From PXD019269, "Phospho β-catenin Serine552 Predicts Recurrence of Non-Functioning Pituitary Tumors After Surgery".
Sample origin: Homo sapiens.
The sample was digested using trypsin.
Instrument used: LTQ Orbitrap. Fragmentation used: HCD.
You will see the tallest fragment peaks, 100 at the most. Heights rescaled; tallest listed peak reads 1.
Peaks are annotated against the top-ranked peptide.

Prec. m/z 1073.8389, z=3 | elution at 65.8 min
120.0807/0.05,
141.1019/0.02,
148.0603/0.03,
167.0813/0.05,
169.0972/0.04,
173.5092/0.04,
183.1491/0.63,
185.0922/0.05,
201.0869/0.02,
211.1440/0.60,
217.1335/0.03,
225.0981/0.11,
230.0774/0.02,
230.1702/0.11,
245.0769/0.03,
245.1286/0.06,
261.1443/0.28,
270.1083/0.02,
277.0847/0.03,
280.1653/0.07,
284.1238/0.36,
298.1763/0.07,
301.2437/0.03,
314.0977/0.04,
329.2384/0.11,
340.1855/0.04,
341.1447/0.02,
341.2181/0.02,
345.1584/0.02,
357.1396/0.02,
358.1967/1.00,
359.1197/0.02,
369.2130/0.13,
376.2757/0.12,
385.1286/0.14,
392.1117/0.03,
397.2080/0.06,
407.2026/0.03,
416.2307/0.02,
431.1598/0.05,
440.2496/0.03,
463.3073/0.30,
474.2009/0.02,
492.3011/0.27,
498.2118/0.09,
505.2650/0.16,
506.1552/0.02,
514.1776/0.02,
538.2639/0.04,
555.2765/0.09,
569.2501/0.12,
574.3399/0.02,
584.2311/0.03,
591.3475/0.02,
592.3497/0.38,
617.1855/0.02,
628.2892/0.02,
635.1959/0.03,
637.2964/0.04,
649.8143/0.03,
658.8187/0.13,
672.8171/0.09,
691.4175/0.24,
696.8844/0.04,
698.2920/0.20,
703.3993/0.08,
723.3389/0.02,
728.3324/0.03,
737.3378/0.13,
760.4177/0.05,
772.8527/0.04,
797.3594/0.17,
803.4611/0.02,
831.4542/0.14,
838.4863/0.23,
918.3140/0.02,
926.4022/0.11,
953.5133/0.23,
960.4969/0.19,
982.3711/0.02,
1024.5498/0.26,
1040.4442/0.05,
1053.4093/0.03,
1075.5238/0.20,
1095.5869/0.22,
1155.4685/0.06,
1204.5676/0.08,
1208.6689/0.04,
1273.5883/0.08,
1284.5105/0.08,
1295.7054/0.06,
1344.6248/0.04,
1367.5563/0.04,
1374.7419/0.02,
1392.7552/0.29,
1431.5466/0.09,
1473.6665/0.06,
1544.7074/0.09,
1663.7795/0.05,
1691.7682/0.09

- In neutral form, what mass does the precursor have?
  Neutral mass = 3 × (m/z − 1.00728) = 3218.495 Da.

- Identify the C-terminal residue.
  The residue is lysine (K).

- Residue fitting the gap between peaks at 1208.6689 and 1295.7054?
  Delta = 87.0365; match: serine (S) (residue mass 87.0320).

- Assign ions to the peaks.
  376.28 -> y1; 463.31 -> y2; 592.35 -> y3; 691.42 -> y4; 838.49 -> y5; 953.51 -> y6; 1024.55 -> y7; 1095.59 -> y8; 1208.67 -> y9; 1295.71 -> y10; 1392.76 -> y11; 696.88 -> y11^2; 225.10 -> b2; 385.13 -> b3; 498.21 -> b4; 569.25 -> b5; 698.29 -> b6; 797.36 -> b7; 926.40 -> b8; 1040.44 -> b9; 1155.47 -> b10; 1284.51 -> b11; 1431.55 -> b12; 574.34 -> y3-H2O; 1374.74 -> y11-H2O; 1367.56 -> b12-CH4SO; 280.17 -> int(LPS-H2O); 284.12 -> int(PAD); 298.18 -> int(LPS); 345.16 -> int(C[Carbamidomethyl]IA); 359.12 -> int(END); 369.21 -> int(PSLA); 392.11 -> int(DEM[Oxidation]); 397.21 -> int(PADL); 431.16 -> int(M[Oxidation]PAD); 440.25 -> int(PSLAA); 474.20 -> int(C[Carbamidomethyl]IAE); 506.16 -> int(NDEM[Oxidation]); 555.28 -> int(PSLAAD); 120.08 -> imm F; 230.17 -> whole tag

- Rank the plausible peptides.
  1) SHC[Carbamidomethyl]IAEVENDEM[Oxidation]PADLPSLAADFVESK[TMT6plex] [98%]

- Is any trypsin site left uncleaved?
  No.

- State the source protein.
  Albumin (ALB, P02768), residues 311 to 337.

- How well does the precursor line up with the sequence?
  Calc. m/z 1073.8390, error -0.1 ppm.